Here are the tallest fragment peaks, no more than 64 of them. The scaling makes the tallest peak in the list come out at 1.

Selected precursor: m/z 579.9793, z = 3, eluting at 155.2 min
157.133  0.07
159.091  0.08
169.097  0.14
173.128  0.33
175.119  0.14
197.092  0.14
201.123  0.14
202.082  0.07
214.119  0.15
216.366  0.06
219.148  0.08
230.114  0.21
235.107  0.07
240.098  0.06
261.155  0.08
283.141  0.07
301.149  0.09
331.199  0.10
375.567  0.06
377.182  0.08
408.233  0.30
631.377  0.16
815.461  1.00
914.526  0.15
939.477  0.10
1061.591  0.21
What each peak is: 175.119 (y(1)+) | 197.092 (b(2)-NH3+) | 202.082 (internal NS) | 214.119 (b(2)+) | 230.114 (internal TQ) | 235.107 (internal SF) | 283.141 (b(3)-H2O+) | 301.149 (b(3)+) | 331.199 (y(5)++) | 377.182 (internal FTQ) | 408.233 (y(7)++) | 815.461 (y(7)+) | 914.526 (y(8)+) | 1061.591 (y(9)+)
Hits: {"VNSFTQFVPGHVHLR": 0.99}
Modifications: none
Share of listed intensity explained: 67%
Bond coverage: 7 of 14
Source protein: Dihydroxy-acid dehydratase (ilvD, Q1LEH9)
Protein positions: 40-54
Observed mass: 1736.916 Da
Cleavage: one end was not made by the enzyme

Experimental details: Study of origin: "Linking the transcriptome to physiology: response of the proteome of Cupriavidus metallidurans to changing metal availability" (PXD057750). The sample analysed here came from Cupriavidus metallidurans CH34. Conditions of this sample: medium: Tris-buffered mineral salt medium with sodium gluconate. The proteins had been digested by trypsin. MS2 spectra: HCD, acquired on Orbitrap Exploris 480.